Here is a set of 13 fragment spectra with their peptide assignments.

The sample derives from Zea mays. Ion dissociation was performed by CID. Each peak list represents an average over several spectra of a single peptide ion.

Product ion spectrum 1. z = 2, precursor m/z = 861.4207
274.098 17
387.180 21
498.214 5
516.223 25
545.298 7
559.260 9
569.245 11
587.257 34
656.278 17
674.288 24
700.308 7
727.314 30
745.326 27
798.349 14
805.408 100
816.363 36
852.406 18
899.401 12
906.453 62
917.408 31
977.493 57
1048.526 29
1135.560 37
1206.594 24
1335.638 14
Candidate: SGEIEASAATPYELQR
Certainty: confident, 99%
Lower-ranked matches: none in contention
Calculated mass: 1720.8268 Da; Protein match: Large ribosomal subunit protein P3 (RPP3A, O24413)
Peak assignments:
ion	m/z
b3+	274.098
b4+	387.180
b5-H2O+	498.214
b5+	516.223
y4+	545.298
a6+	559.260
b6-H2O+	569.245
b6+	587.257
b7-H2O+	656.278
b7+	674.288
b8-H2O+	727.314
b8+	745.326
b9-H2O+	798.349
y6+	805.408
b9+	816.363
precursor-H2O++	852.406
b10-H2O+	899.401
y7+	906.453
b10+	917.408
y8+	977.493
y9+	1048.526
y10+	1135.560
y11+	1206.594
y12+	1335.638

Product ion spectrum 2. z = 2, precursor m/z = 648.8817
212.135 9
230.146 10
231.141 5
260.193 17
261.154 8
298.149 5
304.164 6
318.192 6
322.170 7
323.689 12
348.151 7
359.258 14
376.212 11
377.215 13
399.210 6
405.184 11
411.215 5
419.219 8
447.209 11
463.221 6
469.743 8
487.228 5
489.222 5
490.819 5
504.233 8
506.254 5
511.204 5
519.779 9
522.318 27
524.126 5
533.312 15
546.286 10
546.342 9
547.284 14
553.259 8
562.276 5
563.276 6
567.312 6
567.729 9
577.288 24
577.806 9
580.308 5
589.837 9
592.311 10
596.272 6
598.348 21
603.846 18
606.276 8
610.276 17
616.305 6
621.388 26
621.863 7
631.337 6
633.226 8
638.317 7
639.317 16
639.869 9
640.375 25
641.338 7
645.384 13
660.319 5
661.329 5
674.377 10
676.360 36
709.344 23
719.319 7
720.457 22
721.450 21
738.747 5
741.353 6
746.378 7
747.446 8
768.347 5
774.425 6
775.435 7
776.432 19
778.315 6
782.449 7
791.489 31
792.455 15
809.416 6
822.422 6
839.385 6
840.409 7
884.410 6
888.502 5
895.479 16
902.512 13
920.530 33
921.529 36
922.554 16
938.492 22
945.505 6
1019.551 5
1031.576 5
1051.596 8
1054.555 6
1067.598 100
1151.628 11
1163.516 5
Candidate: TKFEAVVYVLK
Certainty: confident, 99%
Lower-ranked matches: none in contention
Calculated mass: 1295.7489 Da
Peak assignments:
ion	m/z
b2-H2O+	212.135
b2+	230.146
y2+	260.193
internal-FEA	348.151
y3+	359.258
internal-YVL	376.212
b3+	377.215
b8++	469.743
b4-NH3+	489.222
b4+	506.254
y4+	522.318
b10-NH3++	567.312
b5+	577.288
y10-NH3++	589.837
y10++	598.348
y5+	621.388
precursor-H2O++	639.869
b6+	676.360
y6+	720.457
y6+ 13C	721.450
y7+	791.489
y8-H2O+	902.512
y8+	920.530
y8+ 13C	921.529
b8+	938.492
b9-H2O+	1019.551
y9+	1067.598

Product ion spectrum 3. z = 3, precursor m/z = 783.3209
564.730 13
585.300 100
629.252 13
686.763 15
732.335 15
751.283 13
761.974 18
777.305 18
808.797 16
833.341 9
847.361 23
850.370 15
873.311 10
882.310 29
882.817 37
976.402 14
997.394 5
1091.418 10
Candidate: QQQHQEAYDEDEDM[Oxidation]PGGAQR
Certainty: probable, 90%
Lower-ranked matches: none in contention
Calculated mass: 2346.9407 Da
Peak assignments:
ion	m/z
b9++	564.730
y6+	585.300
b10++	629.252
b11++	686.763
y7+	732.335
b12++	751.283
precursor-CH4SO+++	761.974
precursor-H2O+++	777.305
b13++	808.797
b7-NH3+	833.341
y8+	847.361
b7+	850.370
b14-H2O++	873.311
b14++	882.310
b14++ 13C	882.817
y9+	976.402
y10+	1091.418

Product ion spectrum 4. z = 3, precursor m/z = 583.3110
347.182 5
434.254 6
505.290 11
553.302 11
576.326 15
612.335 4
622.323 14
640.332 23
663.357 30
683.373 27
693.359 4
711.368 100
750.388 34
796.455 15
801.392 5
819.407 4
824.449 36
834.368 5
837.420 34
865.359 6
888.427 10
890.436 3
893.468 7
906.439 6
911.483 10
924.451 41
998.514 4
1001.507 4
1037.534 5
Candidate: RPGLESALSSSSAASVTK
Certainty: confident, 99%
Lower-ranked matches: none in contention
Calculated mass: 1746.9112 Da
Peak assignments:
ion	m/z
b7-H2O++	347.182
y4+	434.254
y5+	505.290
b5+	553.302
y6+	576.326
a6+	612.335
b6+	640.332
y7+	663.357
a7+	683.373
b7-H2O+	693.359
b7+	711.368
y8+	750.388
a8+	796.455
b17++	801.392
y9-H2O+	819.407
b8+	824.449
y9+	837.420
b9-H2O+	893.468
y10-H2O+	906.439
b9+	911.483
y10+	924.451
b10+	998.514
y11+	1037.534

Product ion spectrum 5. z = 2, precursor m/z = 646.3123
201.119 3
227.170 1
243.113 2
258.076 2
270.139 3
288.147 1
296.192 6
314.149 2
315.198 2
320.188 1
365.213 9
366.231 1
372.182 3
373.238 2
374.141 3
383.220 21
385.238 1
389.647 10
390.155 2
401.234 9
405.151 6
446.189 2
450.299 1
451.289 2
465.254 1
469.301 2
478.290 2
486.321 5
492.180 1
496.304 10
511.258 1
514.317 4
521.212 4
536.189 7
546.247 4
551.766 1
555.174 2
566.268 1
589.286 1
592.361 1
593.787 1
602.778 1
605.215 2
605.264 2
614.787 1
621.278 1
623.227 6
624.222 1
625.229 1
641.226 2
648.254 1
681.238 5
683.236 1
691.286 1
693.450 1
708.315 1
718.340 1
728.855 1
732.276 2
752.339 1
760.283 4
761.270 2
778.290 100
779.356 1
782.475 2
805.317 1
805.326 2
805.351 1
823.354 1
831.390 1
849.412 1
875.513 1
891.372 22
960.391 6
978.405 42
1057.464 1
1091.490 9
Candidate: SLISLPC[Carbamidomethyl]FMSH
Certainty: confident, 99%
Lower-ranked matches: none in contention
Calculated mass: 1290.6101 Da
Peak assignments:
ion	m/z
b2+	201.119
internal-LI	227.170
b3-H2O+	296.192
a4+	373.238
y3+	374.141
b4-H2O+	383.220
y6++	389.647
y6++ 13C	390.155
b4+	401.234
internal-PC[Carbamidomethyl]F	405.151
y7++	446.189
a5+	486.321
b5-H2O+	496.304
b5+	514.317
y4+	521.212
internal-PC[Carbamidomethyl]FM	536.189
y9++	546.247
y10-H2O++	593.787
internal-PC[Carbamidomethyl]FMS	623.227
internal-PC[Carbamidomethyl]FMS 13C	624.222
y5+	681.238
y6-H2O+	760.283
y6+	778.290
y7+	891.372
y8-H2O+	960.391
y8+	978.405
y9+	1091.490

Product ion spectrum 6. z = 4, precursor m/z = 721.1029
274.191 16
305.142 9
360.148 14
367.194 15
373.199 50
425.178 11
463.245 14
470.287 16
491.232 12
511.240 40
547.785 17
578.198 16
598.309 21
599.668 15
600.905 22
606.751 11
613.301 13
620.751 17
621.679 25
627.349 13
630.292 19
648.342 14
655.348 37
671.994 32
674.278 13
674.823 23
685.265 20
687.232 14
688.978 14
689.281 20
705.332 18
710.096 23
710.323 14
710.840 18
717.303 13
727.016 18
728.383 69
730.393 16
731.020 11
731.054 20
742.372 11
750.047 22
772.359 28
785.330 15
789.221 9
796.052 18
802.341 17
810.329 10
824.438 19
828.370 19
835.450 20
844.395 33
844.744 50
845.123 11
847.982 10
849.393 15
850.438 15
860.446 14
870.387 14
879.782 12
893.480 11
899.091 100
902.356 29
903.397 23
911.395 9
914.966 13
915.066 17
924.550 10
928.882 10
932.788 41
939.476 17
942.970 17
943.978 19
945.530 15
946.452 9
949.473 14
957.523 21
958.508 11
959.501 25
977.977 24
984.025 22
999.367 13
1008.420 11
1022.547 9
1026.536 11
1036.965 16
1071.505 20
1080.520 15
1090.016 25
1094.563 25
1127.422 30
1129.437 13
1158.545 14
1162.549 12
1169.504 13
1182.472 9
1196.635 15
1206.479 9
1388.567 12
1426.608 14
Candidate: SVYFAHC[Carbamidomethyl]TSEMIFITHLLTEQPEK
Certainty: confident, 99%
Lower-ranked matches: none in contention
Calculated mass: 2880.3826 Da
Peak assignments:
ion	m/z
y3+	373.199
y9++	547.785
y10++	598.309
y5-NH3+	613.301
y5+	630.292
b6+	705.332
y12++	728.383
y21+++	844.744
y14++	850.438
y22+++	899.091
y15++	914.966
y8-H2O+	939.476
y16-H2O++	949.473
y8+	957.523
y16++	958.508
y18-NH3++	1080.520
y9+	1094.563
b10+	1182.472
b12+	1426.608

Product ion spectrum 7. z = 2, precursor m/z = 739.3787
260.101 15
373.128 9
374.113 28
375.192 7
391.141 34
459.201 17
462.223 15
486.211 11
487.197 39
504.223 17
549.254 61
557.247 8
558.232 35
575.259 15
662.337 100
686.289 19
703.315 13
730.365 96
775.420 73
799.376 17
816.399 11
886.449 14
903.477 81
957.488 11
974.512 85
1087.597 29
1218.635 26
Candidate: QMMLAQILSSEAR
Certainty: confident, 99%
Lower-ranked matches: none in contention
Calculated mass: 1476.7429 Da
Peak assignments:
ion	m/z
b2+	260.101
b3-H2O+	373.128
b3-NH3+	374.113
y3+	375.192
b3+	391.141
y4+	462.223
b4-H2O+	486.211
b4-NH3+	487.197
b4+	504.223
y5+	549.254
b5-H2O+	557.247
b5-NH3+	558.232
b5+	575.259
y6+	662.337
b6-NH3+	686.289
b6+	703.315
precursor-H2O++	730.365
y7+	775.420
b7-NH3+	799.376
b7+	816.399
y8-NH3+	886.449
y8+	903.477
y9-NH3+	957.488
y9+	974.512
y10+	1087.597
y11+	1218.635

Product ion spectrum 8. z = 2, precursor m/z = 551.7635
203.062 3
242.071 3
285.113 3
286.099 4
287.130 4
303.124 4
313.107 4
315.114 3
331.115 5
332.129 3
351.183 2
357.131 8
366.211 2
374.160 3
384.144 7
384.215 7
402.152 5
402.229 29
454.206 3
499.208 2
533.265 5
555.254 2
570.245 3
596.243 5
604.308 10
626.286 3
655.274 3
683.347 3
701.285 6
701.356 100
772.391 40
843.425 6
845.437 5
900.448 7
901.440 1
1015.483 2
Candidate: SN[Deamidated]GAAPAMPGTK
Certainty: confident, 99%
Lower-ranked matches: none in contention
Calculated mass: 1101.5125 Da
Peak assignments:
ion	m/z
b2+	203.062
b3-H2O+	242.071
a4+	303.124
b4-H2O+	313.107
b4+	331.115
y7++	351.183
a5+	374.160
b5-H2O+	384.144
y4-H2O+	384.215
b5+	402.152
y4+	402.229
internal-PAMPG	454.206
b6+	499.208
y5+	533.265
internal-PAMPGT	555.254
b7+	570.245
y6+	604.308
y7-H2O+	683.347
b8+	701.285
y7+	701.356
y8+	772.391
y9+	843.425
y10+	900.448
y10+ 13C	901.440
y11+	1015.483

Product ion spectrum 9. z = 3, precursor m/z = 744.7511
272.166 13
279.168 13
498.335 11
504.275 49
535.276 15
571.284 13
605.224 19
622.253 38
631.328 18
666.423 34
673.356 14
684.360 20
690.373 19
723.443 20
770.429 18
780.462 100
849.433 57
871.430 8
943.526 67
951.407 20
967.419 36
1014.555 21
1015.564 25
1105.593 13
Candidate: SGATLVQLYTALAYGGPALIPR
Certainty: probable, 90%
Lower-ranked matches: none in contention
Calculated mass: 2231.2314 Da
Peak assignments:
ion	m/z
y2+	272.166
y4+	498.335
internal-VQLY	504.275
y6+	666.423
y7+	723.443
b8+	770.429
y8+	780.462
y9+	943.526
y10+	1014.555
y10+ 13C	1015.564

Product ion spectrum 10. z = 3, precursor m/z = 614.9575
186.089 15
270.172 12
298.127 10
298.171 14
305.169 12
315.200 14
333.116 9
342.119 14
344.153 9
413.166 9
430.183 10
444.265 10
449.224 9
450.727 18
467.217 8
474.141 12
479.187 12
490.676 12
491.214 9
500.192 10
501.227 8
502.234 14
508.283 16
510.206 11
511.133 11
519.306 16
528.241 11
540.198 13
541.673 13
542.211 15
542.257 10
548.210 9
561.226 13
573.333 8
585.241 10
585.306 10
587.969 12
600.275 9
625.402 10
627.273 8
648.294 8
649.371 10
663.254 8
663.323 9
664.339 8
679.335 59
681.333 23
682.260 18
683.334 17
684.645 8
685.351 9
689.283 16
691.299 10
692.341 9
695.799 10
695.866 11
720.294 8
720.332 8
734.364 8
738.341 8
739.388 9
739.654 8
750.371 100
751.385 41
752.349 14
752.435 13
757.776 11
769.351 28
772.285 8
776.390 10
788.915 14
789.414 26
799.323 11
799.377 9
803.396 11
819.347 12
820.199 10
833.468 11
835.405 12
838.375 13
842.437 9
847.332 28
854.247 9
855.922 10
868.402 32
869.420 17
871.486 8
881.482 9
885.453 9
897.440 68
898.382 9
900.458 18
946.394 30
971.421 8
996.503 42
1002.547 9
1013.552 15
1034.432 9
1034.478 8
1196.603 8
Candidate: SAFPEDAEVFAC[Carbamidomethyl]TIGTK
Certainty: probable, 90%
Lower-ranked matches: none in contention
Calculated mass: 1841.8506 Da
Peak assignments:
ion	m/z
internal-AC[Carbamidomethyl]T	333.116
internal-PED	342.119
internal-PEDA	413.166
y8++	449.224
y5+	519.306
y6+	679.335
y7+	750.371
y7+ 13C	751.385
y14++	769.351
a8+	819.347
b8+	847.332
y8+	897.440
b9+	946.394
y9+	996.503

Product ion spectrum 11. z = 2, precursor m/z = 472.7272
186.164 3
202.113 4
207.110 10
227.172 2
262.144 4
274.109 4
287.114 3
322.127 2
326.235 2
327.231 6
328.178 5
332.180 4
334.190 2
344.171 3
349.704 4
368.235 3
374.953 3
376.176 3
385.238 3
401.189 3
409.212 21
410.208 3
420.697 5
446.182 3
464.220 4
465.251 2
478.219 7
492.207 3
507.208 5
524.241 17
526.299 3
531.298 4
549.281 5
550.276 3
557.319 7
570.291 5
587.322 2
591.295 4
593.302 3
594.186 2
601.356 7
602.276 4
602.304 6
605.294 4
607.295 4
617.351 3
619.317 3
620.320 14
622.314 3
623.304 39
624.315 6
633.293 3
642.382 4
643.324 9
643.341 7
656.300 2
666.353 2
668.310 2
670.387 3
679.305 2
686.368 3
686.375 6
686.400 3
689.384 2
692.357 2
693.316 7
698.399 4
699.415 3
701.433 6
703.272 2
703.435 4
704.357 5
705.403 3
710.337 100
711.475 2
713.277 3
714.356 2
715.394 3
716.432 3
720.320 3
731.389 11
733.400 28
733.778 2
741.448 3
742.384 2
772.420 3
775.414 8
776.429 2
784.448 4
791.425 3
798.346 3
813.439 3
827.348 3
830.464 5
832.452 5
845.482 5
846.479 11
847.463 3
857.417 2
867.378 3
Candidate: SFSVDFSR
Certainty: confident, 99%
Lower-ranked matches: none in contention
Calculated mass: 943.4399 Da
Peak assignments:
ion	m/z
a2+	207.110
y2+	262.144
b3+	322.127
y3+	409.212
y3+ 13C	410.208
y7-NH3++	420.697
precursor-NH3++	464.220
y4-NH3+	507.208
y4+	524.241
y5-H2O+	605.294
y5+	623.304
y5+ 13C	624.315
y6-NH3+	693.316
y6+	710.337
y7+	857.417

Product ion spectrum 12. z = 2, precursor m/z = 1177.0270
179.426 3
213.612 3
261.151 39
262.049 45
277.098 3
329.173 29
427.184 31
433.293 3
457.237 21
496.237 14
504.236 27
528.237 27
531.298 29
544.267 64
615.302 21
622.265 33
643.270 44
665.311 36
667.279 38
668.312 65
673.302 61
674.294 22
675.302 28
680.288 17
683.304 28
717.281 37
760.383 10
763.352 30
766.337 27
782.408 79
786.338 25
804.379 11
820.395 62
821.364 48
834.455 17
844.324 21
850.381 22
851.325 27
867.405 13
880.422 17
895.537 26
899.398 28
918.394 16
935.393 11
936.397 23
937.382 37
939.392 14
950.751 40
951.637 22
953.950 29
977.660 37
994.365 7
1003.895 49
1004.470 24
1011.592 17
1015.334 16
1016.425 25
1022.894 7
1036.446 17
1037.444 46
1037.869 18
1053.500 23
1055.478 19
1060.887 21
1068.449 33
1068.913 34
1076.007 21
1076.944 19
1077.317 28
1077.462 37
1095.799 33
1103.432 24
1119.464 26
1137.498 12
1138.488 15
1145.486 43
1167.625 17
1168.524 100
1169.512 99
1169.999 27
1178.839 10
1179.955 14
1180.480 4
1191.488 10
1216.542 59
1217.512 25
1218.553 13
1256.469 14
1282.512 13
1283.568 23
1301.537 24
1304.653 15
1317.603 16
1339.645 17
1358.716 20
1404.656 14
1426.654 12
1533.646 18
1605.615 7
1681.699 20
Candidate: SLQQSEFDTTYGESIYDQNK
Certainty: confident, 99%
Lower-ranked matches: none in contention
Calculated mass: 2352.0394 Da
Peak assignments:
ion	m/z
y2+	261.151
b3+	329.173
b4+	457.237
y4+	504.236
b5+	544.267
y5+	667.279
b6+	673.302
b6+ 13C	674.294
y6-NH3+	763.352
b7+	820.395
y7-NH3+	850.381
y7+	867.405
b8-NH3+	918.394
b8+	935.393
y17-H2O++	1003.895
b9+	1036.446
y9+	1053.500
y18-NH3++	1068.449
y18++	1076.944
y18++ 13C	1077.462
b10-H2O+	1119.464
b10+	1137.498
b10+ 13C	1138.488
precursor-NH3++	1168.524
y10+	1216.542
b11-H2O+	1282.512
b11-NH3+	1283.568
y11+	1317.603
y13+	1533.646

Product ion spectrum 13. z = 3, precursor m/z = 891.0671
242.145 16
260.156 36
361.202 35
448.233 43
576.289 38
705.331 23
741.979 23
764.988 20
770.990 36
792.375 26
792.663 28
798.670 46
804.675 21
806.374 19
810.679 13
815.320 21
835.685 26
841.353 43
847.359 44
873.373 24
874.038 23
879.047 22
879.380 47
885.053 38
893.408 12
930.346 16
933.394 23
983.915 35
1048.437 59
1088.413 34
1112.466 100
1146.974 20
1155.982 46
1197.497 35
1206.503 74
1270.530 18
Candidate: THFQDADDGTPLQHQSSTEQSTQL
Certainty: probable, 90%
Lower-ranked matches: none in contention
Calculated mass: 2670.1794 Da
Peak assignments:
ion	m/z
y2-H2O+	242.145
y2+	260.156
y3+	361.202
y4+	448.233
y5+	576.289
y6+	705.331
y14++	792.375
y7+	806.374
b7+	815.320
precursor-H2O+++	885.053
y8+	893.408
b8+	930.346
b17++	933.394
b18++	983.915
b19++	1048.437
b10+	1088.413
b20++	1112.466
b21-H2O++	1146.974
b21++	1155.982
b22-H2O++	1197.497
b22++	1206.503
b23++	1270.530